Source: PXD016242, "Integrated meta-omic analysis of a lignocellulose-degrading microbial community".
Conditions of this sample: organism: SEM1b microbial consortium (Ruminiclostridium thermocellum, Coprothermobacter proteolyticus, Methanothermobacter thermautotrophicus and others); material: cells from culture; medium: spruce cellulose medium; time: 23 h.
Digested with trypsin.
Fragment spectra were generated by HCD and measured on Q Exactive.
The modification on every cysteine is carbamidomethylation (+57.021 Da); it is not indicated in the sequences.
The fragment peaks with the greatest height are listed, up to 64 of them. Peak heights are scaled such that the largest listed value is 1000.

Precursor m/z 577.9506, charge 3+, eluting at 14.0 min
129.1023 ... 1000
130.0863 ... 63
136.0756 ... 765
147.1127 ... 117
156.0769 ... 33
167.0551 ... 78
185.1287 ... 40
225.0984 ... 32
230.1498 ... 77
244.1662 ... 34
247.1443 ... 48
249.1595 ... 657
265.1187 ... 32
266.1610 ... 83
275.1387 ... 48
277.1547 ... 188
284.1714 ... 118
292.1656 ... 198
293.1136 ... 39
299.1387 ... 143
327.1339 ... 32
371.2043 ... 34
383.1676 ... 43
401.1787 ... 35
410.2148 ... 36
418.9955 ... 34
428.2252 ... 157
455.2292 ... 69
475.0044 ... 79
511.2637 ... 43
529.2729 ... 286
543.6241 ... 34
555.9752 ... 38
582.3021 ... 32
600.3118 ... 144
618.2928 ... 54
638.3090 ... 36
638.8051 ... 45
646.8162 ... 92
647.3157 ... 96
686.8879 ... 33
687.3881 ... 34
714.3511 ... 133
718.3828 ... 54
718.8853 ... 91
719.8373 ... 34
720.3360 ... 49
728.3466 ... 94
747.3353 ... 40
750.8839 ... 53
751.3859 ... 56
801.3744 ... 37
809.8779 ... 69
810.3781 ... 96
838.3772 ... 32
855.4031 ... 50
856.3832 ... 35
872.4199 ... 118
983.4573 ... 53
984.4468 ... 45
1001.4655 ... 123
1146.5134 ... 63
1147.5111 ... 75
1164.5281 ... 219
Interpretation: IYYKYEGTNATGSHK
Confidence: almost certain
Modifications: none | Mass error: +2.1 ppm | Intensity explained: 84% | Bonds covered: 13 of 14 | Protein: Tryptophan synthase beta chain (trpB, A3DER4) | Species: Acetivibrio thermocellus | Order not shown by the fragments: G7-T8
Peak identities:
y1-H2O: 129.1023
Imm-Y: 136.0756
a2: 249.1595
y5: 529.2729
y11: 1164.5281
int(YK): 292.1656
b2: 277.1547
y4: 428.2252
y6: 600.3118
int(YY-CO): 299.1387
y7: 714.3511
y10: 1001.4655
y2: 284.1714
y9: 872.4199
y1: 147.1127
y14^2 isotope: 810.3781
y12^2 isotope: 647.3157
y13^2: 728.3466
y12^2: 646.8162
y2-H2O: 266.1610
y11-NH3: 1147.5111
y14^2: 809.8779
int(YYK): 455.2292
y1-NH3: 130.0863
y11-H2O: 1146.5134
int(YYKY): 618.2928
y10-H2O: 983.4573
y9-NH3: 855.4031
y13-NH3^2 isotope: 720.3360
y10-NH3: 984.4468
int(TGSH): 383.1676
y5-H2O: 511.2637
int(YE): 293.1136
y4-H2O: 410.2148
y3: 371.2043
y13-NH3^2: 719.8373
int(YY): 327.1339
int(YE-CO): 265.1187
y6-H2O: 582.3021
int(SH): 225.0984